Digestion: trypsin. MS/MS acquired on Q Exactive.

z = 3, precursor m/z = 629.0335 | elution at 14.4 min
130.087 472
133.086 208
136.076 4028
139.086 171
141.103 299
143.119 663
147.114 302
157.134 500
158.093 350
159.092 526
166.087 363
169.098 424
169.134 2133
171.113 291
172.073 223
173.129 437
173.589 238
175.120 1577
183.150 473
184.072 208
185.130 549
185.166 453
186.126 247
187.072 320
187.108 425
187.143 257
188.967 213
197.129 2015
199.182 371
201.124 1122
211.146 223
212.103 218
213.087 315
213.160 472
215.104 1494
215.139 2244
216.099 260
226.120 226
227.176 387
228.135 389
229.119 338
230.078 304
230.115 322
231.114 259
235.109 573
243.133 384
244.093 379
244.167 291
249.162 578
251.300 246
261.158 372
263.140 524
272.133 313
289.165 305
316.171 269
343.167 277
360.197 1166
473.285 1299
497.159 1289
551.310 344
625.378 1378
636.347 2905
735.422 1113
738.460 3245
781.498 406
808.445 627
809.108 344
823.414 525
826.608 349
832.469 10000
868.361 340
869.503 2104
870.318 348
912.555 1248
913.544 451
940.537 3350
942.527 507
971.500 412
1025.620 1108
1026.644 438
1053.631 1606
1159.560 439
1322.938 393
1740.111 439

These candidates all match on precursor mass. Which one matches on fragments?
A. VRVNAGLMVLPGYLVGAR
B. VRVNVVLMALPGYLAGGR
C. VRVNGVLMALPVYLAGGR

C, i.e. VRVNGVLMALPVYLAGGR.

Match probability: 99%
Fragment ions: y8 832.469, immonium Y 136.076, b9 940.537, b7 738.460, y6 636.347, internal PV-CO 169.134, b8 869.503, internal PV 197.129, b10 1053.631, y1 175.120, b6 625.378, y5 473.285, y4 360.197, y7 735.422, internal AL 185.130, internal VY 263.140, internal AL-CO 157.134, internal LP-CO 183.150, internal VL 213.160, internal VL-CO 185.166, y1-NH3 158.093, y3-NH3 272.133, y3 289.165, y4-NH3 343.167, internal LMA 316.171, internal NG 172.073, internal LP 211.146